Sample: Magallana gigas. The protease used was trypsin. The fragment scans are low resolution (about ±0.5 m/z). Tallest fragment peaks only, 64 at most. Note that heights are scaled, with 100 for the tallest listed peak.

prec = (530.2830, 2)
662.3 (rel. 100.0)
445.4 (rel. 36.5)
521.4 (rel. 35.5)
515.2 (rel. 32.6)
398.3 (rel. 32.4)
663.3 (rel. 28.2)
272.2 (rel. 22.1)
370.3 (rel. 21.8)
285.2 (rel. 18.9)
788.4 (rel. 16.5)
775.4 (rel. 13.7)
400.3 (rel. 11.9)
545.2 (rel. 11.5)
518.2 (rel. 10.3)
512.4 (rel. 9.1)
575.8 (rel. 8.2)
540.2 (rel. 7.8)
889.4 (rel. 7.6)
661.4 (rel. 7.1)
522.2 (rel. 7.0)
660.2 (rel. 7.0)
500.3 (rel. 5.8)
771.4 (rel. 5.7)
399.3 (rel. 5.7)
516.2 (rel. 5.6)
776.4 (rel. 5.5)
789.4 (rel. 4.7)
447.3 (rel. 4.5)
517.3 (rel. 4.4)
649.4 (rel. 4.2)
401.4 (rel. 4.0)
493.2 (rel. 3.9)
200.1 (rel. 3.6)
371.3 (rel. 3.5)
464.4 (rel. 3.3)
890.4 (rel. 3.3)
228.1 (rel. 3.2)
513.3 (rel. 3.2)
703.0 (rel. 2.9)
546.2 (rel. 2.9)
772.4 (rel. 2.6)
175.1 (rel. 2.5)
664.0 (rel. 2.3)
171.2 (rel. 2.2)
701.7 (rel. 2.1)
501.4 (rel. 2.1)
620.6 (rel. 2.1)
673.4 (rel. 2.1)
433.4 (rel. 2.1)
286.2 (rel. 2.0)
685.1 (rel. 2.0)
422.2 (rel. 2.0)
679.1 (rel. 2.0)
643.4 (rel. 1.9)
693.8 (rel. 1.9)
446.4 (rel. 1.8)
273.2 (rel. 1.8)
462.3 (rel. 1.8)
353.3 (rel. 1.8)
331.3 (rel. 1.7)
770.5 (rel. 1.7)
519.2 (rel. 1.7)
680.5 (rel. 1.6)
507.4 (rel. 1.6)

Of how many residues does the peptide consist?
Residues: 9.

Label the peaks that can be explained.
{"y1 +R": 175.1, "y2 +P": 272.2, "y3 +Q": 400.3, "y4 +D": 515.2, "y5 +F": 662.3, "y6 +I": 775.4, "y7 +N": 889.4, "y7 2+": 445.4, "b2 +GL": 171.2, "b3 +N": 285.2, "b4 +I": 398.3, "b5 +F": 545.2, "b6 +D": 660.2, "b7 +Q": 788.4, "b7-NH3": 771.4, "a4": 370.3, "prec-H2O 2+": 521.4, "b4 M+1": 399.3, "y3 M+1": 401.4, "y4 M+1": 516.2, "b5 M+1": 546.2, "y5 M+1": 663.3, "b7-NH3 M+1": 772.4, "y6 M+1": 776.4, "b7 M+1": 789.4, "y7 M+1": 890.4}

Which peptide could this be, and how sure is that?
* GLNIFDQPR, 99%

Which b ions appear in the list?
b2, b3, b4, b5, b6 and b7.